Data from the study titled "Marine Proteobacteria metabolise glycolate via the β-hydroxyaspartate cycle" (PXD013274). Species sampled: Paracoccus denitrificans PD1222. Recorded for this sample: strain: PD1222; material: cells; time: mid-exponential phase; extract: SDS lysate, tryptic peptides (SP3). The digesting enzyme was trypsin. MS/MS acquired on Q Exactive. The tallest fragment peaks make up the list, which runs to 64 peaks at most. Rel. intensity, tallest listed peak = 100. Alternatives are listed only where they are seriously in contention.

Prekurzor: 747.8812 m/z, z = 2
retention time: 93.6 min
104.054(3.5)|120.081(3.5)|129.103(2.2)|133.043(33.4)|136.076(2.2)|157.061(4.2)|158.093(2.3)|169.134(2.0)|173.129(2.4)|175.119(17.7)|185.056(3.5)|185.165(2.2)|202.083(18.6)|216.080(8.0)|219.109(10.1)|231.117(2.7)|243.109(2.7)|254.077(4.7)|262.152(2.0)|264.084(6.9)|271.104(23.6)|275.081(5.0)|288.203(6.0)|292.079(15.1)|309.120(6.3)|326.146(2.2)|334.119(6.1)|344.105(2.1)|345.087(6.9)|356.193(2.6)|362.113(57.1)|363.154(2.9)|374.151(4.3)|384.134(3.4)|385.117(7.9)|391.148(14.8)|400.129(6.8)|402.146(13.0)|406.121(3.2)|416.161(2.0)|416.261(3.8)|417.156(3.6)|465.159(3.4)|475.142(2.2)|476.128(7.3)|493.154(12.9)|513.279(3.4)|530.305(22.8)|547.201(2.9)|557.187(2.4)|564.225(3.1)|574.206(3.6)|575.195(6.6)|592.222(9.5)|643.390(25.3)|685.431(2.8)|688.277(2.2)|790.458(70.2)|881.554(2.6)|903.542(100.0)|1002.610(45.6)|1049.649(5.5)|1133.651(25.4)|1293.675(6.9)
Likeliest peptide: SNC(cam)MVIFINQIR
Estimated probability: 0.99
Calculated monoisotopic mass: 1493.7483 Da | Cleavages seen: 10 of 11 | Species: Paracoccus denitrificans
Peak assignments: imm M = 104.054 | imm F = 120.081 | imm C(cam) = 133.043 | y1-NH3 = 158.093 | y1 = 175.119 | b2-NH3 = 185.056 | b2 = 202.083 | internal-MV = 231.117 | internal-NQ = 243.109 | internal-C(cam)M-CO = 264.084 | internal-NC(cam) = 275.081 | y2 = 288.203 | internal-C(cam)M = 292.079 | a3 = 334.119 | b3-H2O = 344.105 | b3-NH3 = 345.087 | internal-INQ = 356.193 | b3 = 362.113 | internal-C(cam)MV = 391.148 | internal-NC(cam)M = 406.121 | y3 = 416.261 | a4 = 465.159 | b4-H2O = 475.142 | b4-NH3 = 476.128 | b4 = 493.154 | y4-NH3 = 513.279 | y4 = 530.305 | a5 = 564.225 | b5-H2O = 574.206 | b5-NH3 = 575.195 | b5 = 592.222 | y5 = 643.390 | b6-NH3 = 688.277 | y6 = 790.458 | y7 = 903.542 | y8 = 1002.610 | y9 = 1133.651 | y10 = 1293.675